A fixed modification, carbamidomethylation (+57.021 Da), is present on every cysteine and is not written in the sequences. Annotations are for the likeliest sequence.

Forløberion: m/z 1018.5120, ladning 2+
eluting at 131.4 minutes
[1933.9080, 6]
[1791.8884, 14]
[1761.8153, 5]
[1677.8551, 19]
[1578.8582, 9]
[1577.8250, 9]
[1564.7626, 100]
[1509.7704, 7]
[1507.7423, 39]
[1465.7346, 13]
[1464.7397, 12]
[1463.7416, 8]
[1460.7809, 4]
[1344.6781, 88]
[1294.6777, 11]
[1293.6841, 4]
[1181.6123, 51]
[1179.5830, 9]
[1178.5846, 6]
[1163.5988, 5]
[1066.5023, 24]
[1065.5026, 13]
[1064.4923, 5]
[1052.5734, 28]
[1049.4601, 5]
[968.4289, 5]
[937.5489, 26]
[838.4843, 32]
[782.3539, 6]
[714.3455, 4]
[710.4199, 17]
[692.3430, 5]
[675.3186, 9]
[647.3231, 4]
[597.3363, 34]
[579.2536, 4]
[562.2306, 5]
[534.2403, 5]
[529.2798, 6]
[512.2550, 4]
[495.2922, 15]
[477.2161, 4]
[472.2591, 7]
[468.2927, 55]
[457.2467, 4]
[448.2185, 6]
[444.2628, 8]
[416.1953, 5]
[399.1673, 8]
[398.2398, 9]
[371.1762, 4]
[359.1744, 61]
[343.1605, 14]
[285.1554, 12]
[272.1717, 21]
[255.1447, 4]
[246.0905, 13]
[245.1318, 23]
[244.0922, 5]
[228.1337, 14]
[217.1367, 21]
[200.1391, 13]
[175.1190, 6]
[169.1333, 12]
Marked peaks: 175.1190 y1 +R, 272.1717 y2 +P, 468.2927 y4 +PV, 597.3363 y5 +E, 710.4199 y6 +I, 838.4843 y7 +Q, 937.5489 y8 +V, 1052.5734 y9 +D, 1181.6123 y10 +E, 1344.6781 y11 +Y, 1507.7423 y12 +Y, 1564.7626 y13 +G, 1677.8551 y14 +L, 1791.8884 y15 +N, 245.1318 b2 +IM, 359.1744 b3 +N, 472.2591 b4 +L, 529.2798 b5 +G, 692.3430 b6 +Y, 255.1447 y2-NH3, 1163.5988 y10-H2O, 512.2550 b5-NH3, 675.3186 b6-NH3, 217.1367 a2, 444.2628 a4, 200.1391 internal-NL-CO, 228.1337 internal-NL, 246.0905 internal-MN, 285.1554 internal-NLG, 343.1605 internal-DVQ, 416.1953 internal-MNLG, 448.2185 internal-NLGY
Best match: IMNLGYYEDVQIEPVPR, confident, 99%
Cleavages seen: 14 of 16 | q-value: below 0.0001 | Protein: Outer membrane protein assembly factor BamA (omp, O67326) | Protein positions: 416-432 | Neutral mass: 2035.009 Da | Residues the ladder does not order: I1-M2, P14-V15

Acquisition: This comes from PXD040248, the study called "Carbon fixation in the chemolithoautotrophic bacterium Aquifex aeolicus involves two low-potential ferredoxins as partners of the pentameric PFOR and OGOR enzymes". The sample was prepared from Aquifex aeolicus. Sample details: strain: VF5; material: cells; medium: SME mineral medium with thiosulfate under H2/CO2; time: late exponential phase; extract: total protein extract (5% SDS), S-Trap digestion. The protease used was trypsin. Acquisition: HCD on Q Exactive.